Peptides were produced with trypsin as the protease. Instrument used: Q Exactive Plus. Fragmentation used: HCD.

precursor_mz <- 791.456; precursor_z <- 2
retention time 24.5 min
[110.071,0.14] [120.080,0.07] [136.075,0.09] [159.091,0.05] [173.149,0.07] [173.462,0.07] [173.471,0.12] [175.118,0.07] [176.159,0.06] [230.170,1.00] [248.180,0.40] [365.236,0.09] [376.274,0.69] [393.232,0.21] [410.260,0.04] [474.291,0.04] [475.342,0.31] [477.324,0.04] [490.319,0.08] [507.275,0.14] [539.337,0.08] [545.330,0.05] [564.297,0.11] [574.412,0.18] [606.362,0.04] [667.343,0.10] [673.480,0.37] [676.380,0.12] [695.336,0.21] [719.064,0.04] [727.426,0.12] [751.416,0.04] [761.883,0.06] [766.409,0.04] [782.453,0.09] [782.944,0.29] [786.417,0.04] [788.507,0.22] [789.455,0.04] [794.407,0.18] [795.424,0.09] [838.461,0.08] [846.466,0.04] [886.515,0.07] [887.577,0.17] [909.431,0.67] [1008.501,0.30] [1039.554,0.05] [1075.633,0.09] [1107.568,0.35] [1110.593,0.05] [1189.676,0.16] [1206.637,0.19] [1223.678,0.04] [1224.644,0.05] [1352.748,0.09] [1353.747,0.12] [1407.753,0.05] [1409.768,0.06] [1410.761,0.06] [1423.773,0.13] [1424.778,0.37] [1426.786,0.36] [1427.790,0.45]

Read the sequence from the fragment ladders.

The neutral mass calculated from the precursor m/z 791.456 and charge 2+ is 1580.897 Da.

y series, C-terminal end first, starting from the mass of water plus a proton (19.018):
y1 376.274: +357.256 = K(+229.16)
y2 475.342: +99.068 = V
y3 574.412: +99.070 = V
y4 673.480: +99.068 = V
y5 788.507: +115.027 = D
y6 887.577: +99.070 = V
y8 1075.633: +188.056 = tentatively G + M, order unknown
y9 1189.676: +114.043 = N
Last y -> MH+ (whole peptide): 392.23 = Y with the terminal +229.16

From the N-terminus, the b series, with one proton (1.007) as its origin:
b1 393.232: +392.225 = Y with the terminal +229.16
b2 507.275: +114.043 = N
b3 564.297: +57.022 = G
b4 695.336: +131.039 = M
b5 794.407: +99.071 = V
b6 909.431: +115.024 = D
b7 1008.501: +99.070 = V
b8 1107.568: +99.067 = V
b9 1206.637: +99.069 = V
Remaining mass between the last b ion and MH+ - H2O: 357.26 = K(+229.16)

Spectrum assigned to [TMT6plex]-YNGMVDVVVK[TMT6plex] (calc. 1580.900 Da).

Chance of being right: 0.99
Fragment ions:
136.075  immonium Y
230.170  tag ion
365.236  a1
376.274  y1
393.232  b1
475.342  y2
507.275  b2
564.297  b3
574.412  y3
667.343  a4
673.480  y4
695.336  b4
766.409  a5
782.453  precursor-H2O++
782.944  precursor-NH3++
788.507  y5
794.407  b5
887.577  y6
909.431  b6
1008.501  b7
1075.633  y8
1107.568  b8
1189.676  y9
1206.637  b9